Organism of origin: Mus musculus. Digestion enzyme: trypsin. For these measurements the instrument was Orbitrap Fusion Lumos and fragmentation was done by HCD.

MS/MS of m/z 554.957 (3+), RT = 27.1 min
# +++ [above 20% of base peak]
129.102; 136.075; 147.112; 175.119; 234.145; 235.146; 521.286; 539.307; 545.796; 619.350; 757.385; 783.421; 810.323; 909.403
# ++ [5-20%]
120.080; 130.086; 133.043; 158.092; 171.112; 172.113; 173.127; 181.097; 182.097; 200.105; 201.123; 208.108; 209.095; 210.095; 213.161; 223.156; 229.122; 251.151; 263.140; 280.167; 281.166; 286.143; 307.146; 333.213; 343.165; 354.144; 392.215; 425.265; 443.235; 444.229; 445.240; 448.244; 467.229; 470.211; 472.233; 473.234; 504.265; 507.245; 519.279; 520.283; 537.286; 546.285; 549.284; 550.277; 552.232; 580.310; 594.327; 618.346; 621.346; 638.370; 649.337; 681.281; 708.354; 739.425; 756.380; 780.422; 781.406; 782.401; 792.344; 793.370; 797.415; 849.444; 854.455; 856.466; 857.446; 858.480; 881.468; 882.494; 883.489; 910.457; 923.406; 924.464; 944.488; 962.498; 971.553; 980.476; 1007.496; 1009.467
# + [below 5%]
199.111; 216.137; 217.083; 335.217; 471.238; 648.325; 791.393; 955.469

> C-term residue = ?
Arginine [R].

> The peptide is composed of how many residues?
Length: 14 residues.

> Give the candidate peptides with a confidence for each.
SEHLIQTDTVNLHR - 0.99

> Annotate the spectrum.
y1	175.12
y3	425.27
y4	539.31
y5	638.37
y6	739.43
y7	854.46
b2	217.08
b3	354.14
b4	467.23
b5	580.31
b8	924.46
y1-17	158.09
y5-17	621.35
b9-18	1007.50
prec-17^3	549.28

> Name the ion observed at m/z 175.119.
The ion y1 gives the peak at m/z 175.119; it corresponds to the last residue (R), charge 1+.